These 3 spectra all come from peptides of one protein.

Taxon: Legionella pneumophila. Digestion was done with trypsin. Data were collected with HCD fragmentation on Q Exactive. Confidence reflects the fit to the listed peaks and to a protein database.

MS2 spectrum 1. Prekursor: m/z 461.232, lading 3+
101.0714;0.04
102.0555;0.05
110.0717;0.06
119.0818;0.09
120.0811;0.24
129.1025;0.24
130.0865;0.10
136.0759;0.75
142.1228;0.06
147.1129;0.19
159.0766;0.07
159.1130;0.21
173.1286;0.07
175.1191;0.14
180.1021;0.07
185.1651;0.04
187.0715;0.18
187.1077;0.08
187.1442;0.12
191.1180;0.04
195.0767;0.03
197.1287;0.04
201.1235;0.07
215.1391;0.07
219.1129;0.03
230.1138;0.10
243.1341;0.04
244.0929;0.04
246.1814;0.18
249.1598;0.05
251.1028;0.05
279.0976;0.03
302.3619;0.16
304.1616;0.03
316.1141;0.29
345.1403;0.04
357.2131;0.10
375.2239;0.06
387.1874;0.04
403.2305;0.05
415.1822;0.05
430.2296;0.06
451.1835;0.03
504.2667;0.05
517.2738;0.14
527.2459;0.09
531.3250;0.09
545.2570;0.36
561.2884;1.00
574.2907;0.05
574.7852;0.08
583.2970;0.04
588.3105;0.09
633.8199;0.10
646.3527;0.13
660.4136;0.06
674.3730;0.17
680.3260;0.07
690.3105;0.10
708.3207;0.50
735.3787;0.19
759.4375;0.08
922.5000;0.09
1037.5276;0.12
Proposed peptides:
1. KTAEDYLGEEVK	almost certain
Peak labels:
immonium E	102.0555
y1-H2O	129.1025
y1-NH3	130.0865
immonium Y	136.0759
y1	147.1129
internal GE-CO	159.0766
internal GE	187.0715
y2	246.1814
internal DY-CO	251.1028
internal DY	279.0976
internal AED	316.1141
y3-H2O	357.2131
y3	375.2239
internal GEEV	415.1822
b4	430.2296
y4	504.2667
b5-H2O	527.2459
b5	545.2570
y5	561.2884
y6	674.3730
a6	680.3260
b6-H2O	690.3105
b6	708.3207

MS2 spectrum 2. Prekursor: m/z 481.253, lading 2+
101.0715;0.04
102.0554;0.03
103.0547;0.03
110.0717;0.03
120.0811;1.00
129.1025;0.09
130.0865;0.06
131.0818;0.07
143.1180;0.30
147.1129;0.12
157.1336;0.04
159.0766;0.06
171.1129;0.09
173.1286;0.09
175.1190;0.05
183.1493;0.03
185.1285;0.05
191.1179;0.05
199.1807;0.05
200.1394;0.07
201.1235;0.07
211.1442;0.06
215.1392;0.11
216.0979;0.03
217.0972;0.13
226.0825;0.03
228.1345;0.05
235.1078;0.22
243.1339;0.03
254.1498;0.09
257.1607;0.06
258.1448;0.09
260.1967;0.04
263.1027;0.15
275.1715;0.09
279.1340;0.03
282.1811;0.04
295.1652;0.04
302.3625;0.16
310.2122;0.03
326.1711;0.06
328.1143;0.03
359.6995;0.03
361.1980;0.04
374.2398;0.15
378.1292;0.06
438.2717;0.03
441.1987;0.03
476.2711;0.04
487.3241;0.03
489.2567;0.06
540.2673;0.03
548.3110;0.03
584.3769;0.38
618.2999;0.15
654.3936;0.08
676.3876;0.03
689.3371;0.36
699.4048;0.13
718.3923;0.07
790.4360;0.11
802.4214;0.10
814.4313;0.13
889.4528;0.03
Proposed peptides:
1. FDDPIVQK	almost certain
Peak labels:
immonium Q	101.0715
immonium F	120.0811
y1-H2O	129.1025
y1-NH3	130.0865
y1	147.1129
internal PI-CO	183.1493
internal VQ-CO	200.1394
internal PI	211.1442
internal VQ	228.1345
a2	235.1078
y2-H2O	257.1607
y2-NH3	258.1448
b2	263.1027
y2	275.1715
internal PIV	310.2122
internal DPI	326.1711
internal DDP	328.1143
y3	374.2398
b3	378.1292
internal PIVQ	438.2717
internal DDPI	441.1987
y4	487.3241
y5	584.3769
y6	699.4048
y7	814.4313

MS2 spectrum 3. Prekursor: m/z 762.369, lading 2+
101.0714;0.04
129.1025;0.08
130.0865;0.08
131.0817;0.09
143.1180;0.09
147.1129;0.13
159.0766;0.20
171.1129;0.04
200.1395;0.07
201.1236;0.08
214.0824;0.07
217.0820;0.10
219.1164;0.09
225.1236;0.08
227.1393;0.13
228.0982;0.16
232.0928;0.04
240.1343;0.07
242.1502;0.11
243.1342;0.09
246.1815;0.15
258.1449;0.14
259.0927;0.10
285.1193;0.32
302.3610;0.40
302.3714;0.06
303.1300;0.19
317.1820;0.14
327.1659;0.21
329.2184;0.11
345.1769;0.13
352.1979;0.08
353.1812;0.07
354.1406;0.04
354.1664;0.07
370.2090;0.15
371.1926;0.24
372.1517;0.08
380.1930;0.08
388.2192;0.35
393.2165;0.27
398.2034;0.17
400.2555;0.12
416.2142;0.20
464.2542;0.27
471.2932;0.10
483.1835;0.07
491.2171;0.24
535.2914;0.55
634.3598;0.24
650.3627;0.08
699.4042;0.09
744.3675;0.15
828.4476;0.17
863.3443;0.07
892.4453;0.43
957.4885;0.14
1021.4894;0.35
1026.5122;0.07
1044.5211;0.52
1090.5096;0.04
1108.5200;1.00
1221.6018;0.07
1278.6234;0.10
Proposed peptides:
1. ASSGLSEEEVAAM(+15.99)VK	almost certain
Peak labels:
y1-H2O	129.1025
y1-NH3	130.0865
a2	131.0817
internal GL-CO	143.1180
y1	147.1129
b2	159.0766
internal GL	171.1129
internal LS	201.1236
internal SSG-H2O	214.0824
internal SE	217.0820
b3-H2O	228.0982
internal SSG	232.0928
internal SGL-H2O	240.1343
internal VAA	242.1502
y2	246.1815
internal SGL	258.1449
internal EE	259.0927
b4-H2O	285.1193
b4	303.1300
y3-CH4SO	329.2184
internal SSGL	345.1769
internal EVAA	371.1926
a5	388.2192
y3	393.2165
b5-H2O	398.2034
y4-CH4SO	400.2555
b5	416.2142
y4	464.2542
y5-CH4SO	471.2932
y5	535.2914
y6	634.3598
y7-CH4SO	699.4042
y8-CH4SO	828.4476
y8	892.4453
y9-CH4SO	957.4885
y9	1021.4894
y10-CH4SO	1044.5211
y10-H2O	1090.5096
y10	1108.5200
y11	1221.6018
y12	1278.6234

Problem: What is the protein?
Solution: Chaperone protein DnaK (dnaK, O32482).

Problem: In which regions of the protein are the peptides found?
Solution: FDDPIVQK (77-84), KTAEDYLGEEVK (125-136), ASSGLSEEEVAAMVK (503-517).

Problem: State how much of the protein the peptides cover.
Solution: They cover 35 of 644 residues (5%).